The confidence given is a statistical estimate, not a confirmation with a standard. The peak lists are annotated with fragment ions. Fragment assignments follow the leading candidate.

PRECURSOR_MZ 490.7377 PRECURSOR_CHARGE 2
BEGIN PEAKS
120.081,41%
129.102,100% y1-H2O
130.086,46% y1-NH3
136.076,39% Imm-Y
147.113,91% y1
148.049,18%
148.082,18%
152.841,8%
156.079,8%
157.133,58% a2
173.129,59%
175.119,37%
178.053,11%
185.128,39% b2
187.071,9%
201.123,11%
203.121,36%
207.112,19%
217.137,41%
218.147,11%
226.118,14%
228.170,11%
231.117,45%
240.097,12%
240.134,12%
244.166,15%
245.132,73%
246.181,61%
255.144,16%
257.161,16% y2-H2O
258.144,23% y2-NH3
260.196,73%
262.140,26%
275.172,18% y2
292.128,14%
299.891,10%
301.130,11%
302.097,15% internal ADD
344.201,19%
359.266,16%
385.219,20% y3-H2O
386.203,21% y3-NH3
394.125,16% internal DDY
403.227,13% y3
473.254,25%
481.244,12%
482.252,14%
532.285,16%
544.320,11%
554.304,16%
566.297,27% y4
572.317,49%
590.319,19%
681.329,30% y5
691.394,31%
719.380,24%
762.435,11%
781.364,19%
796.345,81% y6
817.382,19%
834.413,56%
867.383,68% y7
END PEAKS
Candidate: LADDYQQK (firm)
Modified residues: none; Formula: C42H65N11O16; Theoretical neutral mass: 979.4611 Da; Precursor mass error: -0.2 ppm; Bonds covered: 7 of 7; Organism: Homo sapiens; Neutral mass: 979.461 Da; Residues whose order the peaks leave open: none

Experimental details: Sampled organism(s): Homo sapiens. Sample conditions: strain: HEK293T; material: cells; genotype: 3x-FLAG empty vector; treatment: anti-FLAG pull-down; extract: anti-FLAG immunoprecipitation. Enzyme used for proteolysis: trypsin. These are HCD spectra acquired on Orbitrap Fusion.